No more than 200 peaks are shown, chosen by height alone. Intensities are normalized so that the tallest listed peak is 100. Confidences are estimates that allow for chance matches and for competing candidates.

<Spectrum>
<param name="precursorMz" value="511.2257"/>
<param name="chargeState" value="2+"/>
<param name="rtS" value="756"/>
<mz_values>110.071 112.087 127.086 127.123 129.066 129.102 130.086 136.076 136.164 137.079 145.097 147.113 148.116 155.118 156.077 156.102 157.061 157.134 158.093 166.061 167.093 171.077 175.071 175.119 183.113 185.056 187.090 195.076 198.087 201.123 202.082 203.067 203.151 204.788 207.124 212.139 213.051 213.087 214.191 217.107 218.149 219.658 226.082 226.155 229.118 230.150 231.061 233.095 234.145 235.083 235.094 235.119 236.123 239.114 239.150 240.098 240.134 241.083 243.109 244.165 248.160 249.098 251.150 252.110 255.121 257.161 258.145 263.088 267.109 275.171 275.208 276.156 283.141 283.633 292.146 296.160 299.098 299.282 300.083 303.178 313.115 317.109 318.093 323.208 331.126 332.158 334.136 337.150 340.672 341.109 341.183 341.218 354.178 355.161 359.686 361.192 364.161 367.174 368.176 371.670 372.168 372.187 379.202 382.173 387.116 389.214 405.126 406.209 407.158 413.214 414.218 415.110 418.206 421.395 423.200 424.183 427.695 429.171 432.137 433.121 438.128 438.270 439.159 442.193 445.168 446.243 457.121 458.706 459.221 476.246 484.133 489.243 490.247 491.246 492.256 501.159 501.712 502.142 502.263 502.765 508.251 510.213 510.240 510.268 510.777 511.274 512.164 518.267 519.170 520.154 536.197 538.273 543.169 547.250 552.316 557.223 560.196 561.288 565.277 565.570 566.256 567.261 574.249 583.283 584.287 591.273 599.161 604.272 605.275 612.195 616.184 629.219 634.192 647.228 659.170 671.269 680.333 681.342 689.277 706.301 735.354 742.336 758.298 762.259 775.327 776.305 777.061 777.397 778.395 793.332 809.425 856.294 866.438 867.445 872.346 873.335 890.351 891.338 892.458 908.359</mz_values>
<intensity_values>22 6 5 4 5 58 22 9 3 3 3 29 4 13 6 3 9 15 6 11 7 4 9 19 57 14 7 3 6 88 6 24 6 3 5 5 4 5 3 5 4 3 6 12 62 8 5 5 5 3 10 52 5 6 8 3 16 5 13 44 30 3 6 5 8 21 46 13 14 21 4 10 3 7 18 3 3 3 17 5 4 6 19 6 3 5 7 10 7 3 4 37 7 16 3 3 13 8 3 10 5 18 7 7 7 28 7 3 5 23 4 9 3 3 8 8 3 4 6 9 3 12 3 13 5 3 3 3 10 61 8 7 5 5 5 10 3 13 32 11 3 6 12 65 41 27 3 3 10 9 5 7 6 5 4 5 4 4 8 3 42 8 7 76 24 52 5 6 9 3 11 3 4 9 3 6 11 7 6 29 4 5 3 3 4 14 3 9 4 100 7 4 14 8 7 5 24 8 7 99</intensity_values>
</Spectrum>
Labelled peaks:
147.113: y1
275.171: y2
389.214: y3
476.246: y4
591.273: y5
706.301: y6
793.332: y7
908.359: y8
229.118: b2
129.102: y1-H2O
130.086: y1-NH3
257.161: y2-H2O
258.145: y2-NH3
372.187: y3-NH3
459.221: y4-NH3
574.249: y5-NH3
689.277: y6-NH3
775.327: y7-H2O
776.305: y7-NH3
890.351: y8-H2O
891.338: y8-NH3
201.123: a2
299.098: internal-DSN-H2O
300.083: internal-DSD-H2O
317.109: internal-DSN
318.093: internal-DSD
405.126: internal-SDDS
432.137: internal-DDSN
433.121: internal-DSDD
445.168: internal-DSNQ
148.116: y1 13C
Candidate: LDSDDSNQK (0.99)
Mods: none
Formula: C39H64N12O20
Precursor error: +0.8 ppm
Bond coverage: 8 of 8
Protein match: Ubiquitin-associated protein 1 (UBAP1, Q9NZ09)
Protein positions: 271-279
Taxon: Homo sapiens
Neutral mass: 1020.437 Da
Order not fixed by the main ion series: none

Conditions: The sample analysed here came from Homo sapiens. Sample details: clinical group: histologically normal; time: adult; material: CD8+ T cells; extract: SDS-PAGE gel protein fractionation; method: gel fractionation, LTQ Orbitrap Elite; fraction: 13. Enzyme: trypsin. Fragmentation | HCD.